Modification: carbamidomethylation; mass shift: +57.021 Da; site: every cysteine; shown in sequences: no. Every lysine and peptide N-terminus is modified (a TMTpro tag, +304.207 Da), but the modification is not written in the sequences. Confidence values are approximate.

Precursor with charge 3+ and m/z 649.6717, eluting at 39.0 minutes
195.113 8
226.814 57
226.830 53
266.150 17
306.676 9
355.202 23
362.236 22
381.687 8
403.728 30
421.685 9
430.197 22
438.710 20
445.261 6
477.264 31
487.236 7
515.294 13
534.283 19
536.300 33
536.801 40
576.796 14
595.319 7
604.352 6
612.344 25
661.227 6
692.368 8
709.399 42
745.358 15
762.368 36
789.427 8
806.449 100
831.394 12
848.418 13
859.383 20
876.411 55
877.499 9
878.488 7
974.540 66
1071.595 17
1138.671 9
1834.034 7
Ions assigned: [(806.449, "y8"), (974.540, "y10"), (876.411, "b6"), (709.399, "y7"), (536.801, "y11++ 13C"), (762.368, "b5"), (536.300, "y11++"), (477.264, "b2"), (403.728, "y8++"), (612.344, "y6"), (355.202, "y7++"), (362.236, "b1"), (859.383, "b6-NH3"), (534.283, "b3"), (266.150, "internal PPA"), (1071.595, "y11"), (848.418, "a6"), (515.294, "y5"), (306.676, "y6++"), (692.368, "y7-NH3"), (195.113, "internal PP"), (789.427, "y8-NH3"), (595.319, "y6-NH3")]
Peptide call: GN[+0.9840]GNNNPPAPPPPGSVR (99%)
Monoisotopic mass: 1945.9931 Da
Mass error: +0.1 ppm
Matched intensity: 71%
Bond coverage: 10 of 16
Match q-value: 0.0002
From protein: Uncharacterized protein (Bd3062, Q6MIT6)
Position in protein: 44-60
Species: Bdellovibrio bacteriovorus
Measured neutral mass: 1945.993 Da
Order not shown by the fragments: P8-A9, P13-R17

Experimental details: The protease here was trypsin. Which instrument? Orbitrap Fusion Lumos.